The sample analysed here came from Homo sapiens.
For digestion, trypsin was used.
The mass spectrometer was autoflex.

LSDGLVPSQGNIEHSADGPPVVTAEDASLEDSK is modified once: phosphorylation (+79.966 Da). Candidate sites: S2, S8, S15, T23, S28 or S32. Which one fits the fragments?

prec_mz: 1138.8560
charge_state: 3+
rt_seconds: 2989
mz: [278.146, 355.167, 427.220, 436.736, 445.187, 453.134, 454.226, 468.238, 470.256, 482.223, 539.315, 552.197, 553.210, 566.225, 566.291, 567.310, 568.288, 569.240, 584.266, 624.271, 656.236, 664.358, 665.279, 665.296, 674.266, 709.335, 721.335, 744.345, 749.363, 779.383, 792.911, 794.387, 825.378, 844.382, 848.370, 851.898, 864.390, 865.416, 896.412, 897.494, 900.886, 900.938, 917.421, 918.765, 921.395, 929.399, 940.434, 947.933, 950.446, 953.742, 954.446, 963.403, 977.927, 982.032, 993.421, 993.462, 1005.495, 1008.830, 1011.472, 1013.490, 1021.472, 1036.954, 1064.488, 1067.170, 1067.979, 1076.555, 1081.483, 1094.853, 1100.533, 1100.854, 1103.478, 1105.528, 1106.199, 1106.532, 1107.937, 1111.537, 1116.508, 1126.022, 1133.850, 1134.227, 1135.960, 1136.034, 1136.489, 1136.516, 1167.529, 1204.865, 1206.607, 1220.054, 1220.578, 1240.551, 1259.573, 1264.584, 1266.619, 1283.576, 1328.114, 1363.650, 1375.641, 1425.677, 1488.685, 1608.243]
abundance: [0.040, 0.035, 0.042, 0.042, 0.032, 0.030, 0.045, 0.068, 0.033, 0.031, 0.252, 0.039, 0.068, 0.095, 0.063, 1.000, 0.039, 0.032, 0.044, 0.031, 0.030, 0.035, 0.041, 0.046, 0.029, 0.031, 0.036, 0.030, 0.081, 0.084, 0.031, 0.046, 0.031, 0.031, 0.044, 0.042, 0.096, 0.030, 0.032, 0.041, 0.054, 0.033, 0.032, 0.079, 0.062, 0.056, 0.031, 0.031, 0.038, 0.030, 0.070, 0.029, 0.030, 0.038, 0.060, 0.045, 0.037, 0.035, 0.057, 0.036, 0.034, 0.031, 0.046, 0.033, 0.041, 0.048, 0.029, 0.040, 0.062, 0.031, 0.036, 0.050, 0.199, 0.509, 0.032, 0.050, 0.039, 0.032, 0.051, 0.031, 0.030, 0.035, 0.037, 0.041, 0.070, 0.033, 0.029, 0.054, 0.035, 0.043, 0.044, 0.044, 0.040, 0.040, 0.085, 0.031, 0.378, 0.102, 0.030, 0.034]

The modification is placed on S2, which gives LS[+79.9663]DGLVPSQGNIEHSADGPPVVTAEDASLEDSK. On the basis of b5 at 566.225, b6 at 665.296 and y27++ at 1375.641, the site that fits is S2, not S8. The ions b5 at 566.225, b6 at 665.296 and y27++ at 1375.641 fit S2 and not S15. What is seen for b5 at 566.225, y15++ at 779.383 and y27++ at 1375.641 fits S2 and does not fit T23.

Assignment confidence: 99%
Labelled peaks: 355.167 [b4-H3PO4], 453.134 [b4], 468.238 [b5-H3PO4], 566.225 [b5], 567.310 [b6-H3PO4], 664.358 [b7-H3PO4], 665.296 [b6], 744.345 [b7-H2O], 749.363 [y7], 779.383 [y15++], 794.387 [b16-H3PO4++], 851.898 [b17-H3PO4++], 864.390 [y8], 865.416 [y17++], 900.886 [b17++], 900.938 [y18++], 929.399 [b18++], 977.927 [b19++], 993.421 [y9], 1064.488 [y10], 1106.199 [precursor-H3PO4+++], 1106.532 [precursor-H3PO4+++ M+1], 1116.508 [b22-H2O++], 1167.529 [b23-NH3++], 1264.584 [y12], 1283.576 [y25++], 1363.650 [y13], 1375.641 [y27++]